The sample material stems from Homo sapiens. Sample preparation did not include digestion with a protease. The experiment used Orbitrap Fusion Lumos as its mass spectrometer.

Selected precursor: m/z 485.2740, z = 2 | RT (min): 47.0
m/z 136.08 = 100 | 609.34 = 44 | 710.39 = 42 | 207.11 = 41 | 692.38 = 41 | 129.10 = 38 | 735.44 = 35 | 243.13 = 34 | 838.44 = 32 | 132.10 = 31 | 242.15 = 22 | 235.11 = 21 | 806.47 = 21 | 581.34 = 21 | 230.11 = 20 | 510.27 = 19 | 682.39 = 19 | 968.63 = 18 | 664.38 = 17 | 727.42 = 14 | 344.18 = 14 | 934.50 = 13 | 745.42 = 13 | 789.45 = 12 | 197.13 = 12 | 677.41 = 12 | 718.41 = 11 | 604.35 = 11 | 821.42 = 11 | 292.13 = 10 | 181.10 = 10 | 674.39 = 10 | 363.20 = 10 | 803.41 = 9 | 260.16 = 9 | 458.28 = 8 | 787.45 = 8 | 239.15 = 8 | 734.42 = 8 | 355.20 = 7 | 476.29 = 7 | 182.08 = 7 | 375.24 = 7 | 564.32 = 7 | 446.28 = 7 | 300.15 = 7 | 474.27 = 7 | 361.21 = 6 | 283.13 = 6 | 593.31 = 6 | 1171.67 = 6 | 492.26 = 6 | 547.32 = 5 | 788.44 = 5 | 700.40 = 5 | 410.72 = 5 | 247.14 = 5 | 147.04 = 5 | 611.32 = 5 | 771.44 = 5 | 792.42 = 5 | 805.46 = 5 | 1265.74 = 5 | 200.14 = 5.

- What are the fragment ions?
  y1+ at 132.10, y2+ at 260.16, y3+ at 361.21, y6+ at 735.44, y7+ at 806.47, b2+ at 235.11, b3+ at 363.20, b4+ at 510.27, b5+ at 609.34, b6+ at 710.39, b7+ at 838.44, y2-H2O+ at 242.15, y2-NH3+ at 243.13, y3-NH3+ at 344.18, y6-NH3+ at 718.41, y7-NH3+ at 789.45, b4-H2O+ at 492.26, b6-H2O+ at 692.38, b7-NH3+ at 821.42, b7-H2O++ at 410.72, a2+ at 207.11, a5+ at 581.34, a6+ at 682.39, internal AK at 200.14, internal TQ at 230.11, internal FV at 247.14, internal KFV at 375.24, internal AKFV at 446.28, internal KFVT at 476.29, Imm-Y at 136.08

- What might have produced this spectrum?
  YAKFVTQL
Estimated confidence: almost certain, 99%

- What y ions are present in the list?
  y1, y2, y3, y6 and y7.

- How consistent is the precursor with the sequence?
  Calc. m/z 485.2738, error +0.3 ppm.

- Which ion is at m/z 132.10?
  The ion observed at m/z 132.10 is y1+. It represents the last residue (L), charge 1+.